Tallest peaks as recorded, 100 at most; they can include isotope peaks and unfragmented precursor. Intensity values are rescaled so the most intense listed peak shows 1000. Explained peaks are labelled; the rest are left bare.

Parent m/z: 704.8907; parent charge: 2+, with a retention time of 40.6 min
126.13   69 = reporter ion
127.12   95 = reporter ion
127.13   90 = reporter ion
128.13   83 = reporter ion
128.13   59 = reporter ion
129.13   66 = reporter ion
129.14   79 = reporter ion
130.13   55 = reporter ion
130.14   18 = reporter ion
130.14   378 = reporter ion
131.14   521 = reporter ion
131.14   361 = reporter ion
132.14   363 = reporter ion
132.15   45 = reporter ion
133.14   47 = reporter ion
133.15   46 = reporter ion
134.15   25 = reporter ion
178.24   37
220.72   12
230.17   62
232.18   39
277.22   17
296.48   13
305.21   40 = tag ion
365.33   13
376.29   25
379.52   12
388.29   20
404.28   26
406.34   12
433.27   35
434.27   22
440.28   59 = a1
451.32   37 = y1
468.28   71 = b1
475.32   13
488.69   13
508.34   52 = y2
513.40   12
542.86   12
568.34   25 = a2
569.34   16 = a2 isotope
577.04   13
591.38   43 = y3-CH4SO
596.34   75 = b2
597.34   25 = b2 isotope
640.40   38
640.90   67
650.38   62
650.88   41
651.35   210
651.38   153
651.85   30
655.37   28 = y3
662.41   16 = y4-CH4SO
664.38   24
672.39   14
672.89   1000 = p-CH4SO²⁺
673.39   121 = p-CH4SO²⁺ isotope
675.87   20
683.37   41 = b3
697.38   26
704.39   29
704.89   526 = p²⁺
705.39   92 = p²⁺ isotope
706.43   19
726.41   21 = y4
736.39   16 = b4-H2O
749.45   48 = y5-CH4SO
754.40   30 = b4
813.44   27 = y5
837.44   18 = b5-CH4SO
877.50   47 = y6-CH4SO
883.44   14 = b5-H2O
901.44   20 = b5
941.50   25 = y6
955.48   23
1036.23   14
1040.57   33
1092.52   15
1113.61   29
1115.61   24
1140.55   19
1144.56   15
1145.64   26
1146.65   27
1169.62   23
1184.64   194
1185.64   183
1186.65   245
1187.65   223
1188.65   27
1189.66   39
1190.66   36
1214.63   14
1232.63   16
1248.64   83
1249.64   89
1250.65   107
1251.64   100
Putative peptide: [TMTpro]-YQSAM[Oxidation]GK[TMTpro]
How sure: strong
Other candidates: none
Modified residues: a TMTpro tag on the N-terminus, oxidation on M5 and a TMTpro tag on K7 | Precursor mass error: -0.6 ppm | Intensity explained: 64% | Protein match: DNA-directed RNA polymerase II subunit RPB2 (POLR2B, P30876) | Position in protein: 724-730 | Measured neutral mass: 1407.767 Da | Cleavage: one end was not made by the enzyme

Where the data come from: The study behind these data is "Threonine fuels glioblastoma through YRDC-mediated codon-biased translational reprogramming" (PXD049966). Sample origin: Homo sapiens. The study asks how threonine and the tRNA t6A-modifying enzyme YRDC support elevated translation in glioblastoma stem cells. Proteomes of patient-derived glioblastoma stem cells grown in control or threonine-altered medium were compared using multiplexed TMTpro labelling. Recorded for this sample: strain: GSC456; material: glioblastoma stem cells; health: glioblastoma; fraction: 04. Peptides were produced with trypsin as the protease. The fragmentation method was HCD, and the measurements were made on Orbitrap Fusion Lumos.